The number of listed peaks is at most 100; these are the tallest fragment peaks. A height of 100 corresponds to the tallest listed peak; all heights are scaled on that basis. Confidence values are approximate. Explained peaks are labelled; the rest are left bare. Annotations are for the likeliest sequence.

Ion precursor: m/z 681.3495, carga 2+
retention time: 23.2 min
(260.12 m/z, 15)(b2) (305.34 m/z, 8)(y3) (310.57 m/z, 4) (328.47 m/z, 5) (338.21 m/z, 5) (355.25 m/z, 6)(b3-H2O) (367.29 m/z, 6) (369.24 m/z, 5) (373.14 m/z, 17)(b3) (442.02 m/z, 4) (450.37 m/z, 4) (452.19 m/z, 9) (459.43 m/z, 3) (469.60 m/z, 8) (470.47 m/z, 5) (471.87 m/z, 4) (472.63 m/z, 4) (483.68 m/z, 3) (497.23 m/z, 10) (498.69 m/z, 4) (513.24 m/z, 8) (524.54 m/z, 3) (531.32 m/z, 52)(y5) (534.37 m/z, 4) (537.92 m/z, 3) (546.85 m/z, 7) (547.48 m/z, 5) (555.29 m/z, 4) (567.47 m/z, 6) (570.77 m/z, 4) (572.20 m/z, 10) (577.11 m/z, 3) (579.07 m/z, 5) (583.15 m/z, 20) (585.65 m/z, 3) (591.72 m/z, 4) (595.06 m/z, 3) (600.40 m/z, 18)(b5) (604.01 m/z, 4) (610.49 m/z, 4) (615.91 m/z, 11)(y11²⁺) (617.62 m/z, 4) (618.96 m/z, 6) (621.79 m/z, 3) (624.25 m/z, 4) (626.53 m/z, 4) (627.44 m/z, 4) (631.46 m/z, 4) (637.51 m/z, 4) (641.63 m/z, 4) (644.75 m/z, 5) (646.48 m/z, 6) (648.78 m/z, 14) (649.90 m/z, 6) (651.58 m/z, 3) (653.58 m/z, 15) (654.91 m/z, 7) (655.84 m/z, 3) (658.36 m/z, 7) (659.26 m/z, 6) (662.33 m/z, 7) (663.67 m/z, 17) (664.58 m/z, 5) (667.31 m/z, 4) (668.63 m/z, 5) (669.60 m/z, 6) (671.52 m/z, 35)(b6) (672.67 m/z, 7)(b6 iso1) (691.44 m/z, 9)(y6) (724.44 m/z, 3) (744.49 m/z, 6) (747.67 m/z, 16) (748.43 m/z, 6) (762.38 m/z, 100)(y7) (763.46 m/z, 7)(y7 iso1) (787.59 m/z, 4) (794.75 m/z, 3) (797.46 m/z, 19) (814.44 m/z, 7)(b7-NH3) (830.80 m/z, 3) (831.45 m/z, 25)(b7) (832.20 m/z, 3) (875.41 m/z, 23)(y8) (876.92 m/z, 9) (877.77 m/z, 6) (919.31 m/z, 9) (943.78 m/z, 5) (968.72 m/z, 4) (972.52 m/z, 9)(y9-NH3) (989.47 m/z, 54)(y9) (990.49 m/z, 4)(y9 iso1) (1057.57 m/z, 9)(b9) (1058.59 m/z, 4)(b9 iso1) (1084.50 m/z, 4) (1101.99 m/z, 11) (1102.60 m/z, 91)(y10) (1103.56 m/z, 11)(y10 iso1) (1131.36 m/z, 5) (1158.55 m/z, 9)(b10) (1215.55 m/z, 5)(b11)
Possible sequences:
1. MKLNIAC(cam)PETGK	99%
Modified residues: carbamidomethylation on C7
Elemental formula: C57H100N16O18S2
Theoretical neutral mass: 1360.6843 Da
Precursor mass error: +0.1 ppm
Explained intensity: 54%
Residues whose order the peaks leave open: P8-E9

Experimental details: Cells harvested by centrifugation; 100 µg total protein digested per sample; peptides separated into eight fractions, each analysed by LC-MS/MS on LTQ Orbitrap Elite. Sample conditions: organism: Thraustochytrium sp; strain: ATCC 26185; material: cells; treatment: NaCl 0 g/L. Enzyme used for proteolysis: trypsin. Fragmentation | CID. The fragment scans are low resolution (about ±0.5 m/z).